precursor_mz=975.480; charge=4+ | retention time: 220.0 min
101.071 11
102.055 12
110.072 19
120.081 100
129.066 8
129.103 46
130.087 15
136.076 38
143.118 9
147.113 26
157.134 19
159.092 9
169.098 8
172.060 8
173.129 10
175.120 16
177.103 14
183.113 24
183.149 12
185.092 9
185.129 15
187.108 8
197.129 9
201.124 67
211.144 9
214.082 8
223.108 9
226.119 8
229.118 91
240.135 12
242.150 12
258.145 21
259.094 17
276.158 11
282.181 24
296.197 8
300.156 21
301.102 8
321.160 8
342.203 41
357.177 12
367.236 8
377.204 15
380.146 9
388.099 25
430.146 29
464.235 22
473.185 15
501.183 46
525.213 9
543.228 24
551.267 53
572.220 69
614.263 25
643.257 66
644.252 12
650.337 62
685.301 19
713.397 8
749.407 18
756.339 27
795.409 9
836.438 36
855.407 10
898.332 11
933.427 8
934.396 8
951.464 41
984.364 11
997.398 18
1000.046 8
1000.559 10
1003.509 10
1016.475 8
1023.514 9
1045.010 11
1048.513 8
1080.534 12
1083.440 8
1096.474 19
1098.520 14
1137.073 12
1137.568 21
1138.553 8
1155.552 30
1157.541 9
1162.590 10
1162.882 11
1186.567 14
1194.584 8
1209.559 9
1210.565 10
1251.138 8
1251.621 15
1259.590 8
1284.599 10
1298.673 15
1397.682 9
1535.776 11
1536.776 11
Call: IDLAGSSLSGILDKDLSDRSN(+0.98)DIDLEGFDSVVSSTEK [fairly confident]
Modified residues: deamidation on N21
Chemical formula: C164H268N42O67
Monoisotopic mass: 3897.8855 Da
Backbone bonds with an ion: 17 of 36
Species: Homo sapiens
Neutral mass: 3897.891 Da
Order not fixed by the main ion series: I1-D2, G5-D22, I23-D24
Assignments: int. AG-CO 101.071 | E immonium 102.055 | F immonium 120.081 | int. AG 129.066 | y1-H2O 129.103 | y1-NH3 130.087 | y1 147.113 | int. LA-CO 157.134 | int. SV-H2O 169.098 | int. LA 185.129 | int. SV 187.108 | a2 201.124 | b2 229.118 | int. LAG 242.150 | y2-H2O 258.145 | y2 276.158 | int. DLA 300.156 | b3 342.203 | int. DLAG 357.177 | y3 377.204 | y4 464.235 | y5 551.267 | y6 650.337 | y7 749.407 | y8 836.438 | y9 951.464 | y10-H2O 1080.534 | y10 1098.520 | b22++ 1137.568 | y11 1155.552 | y33+++ 1162.882 | y34+++ 1186.567 | b24++ 1251.621 | y12 1284.599 | y13 1397.682

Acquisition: The analysed material came from Homo sapiens. Sample details: material: peripheral blood mononuclear cells; treatment: untreated control; extract: nuclear proteins; method: Q Exactive LC-MS/MS. Proteins were cut into peptides with trypsin. Peptides were fragmented with HCD.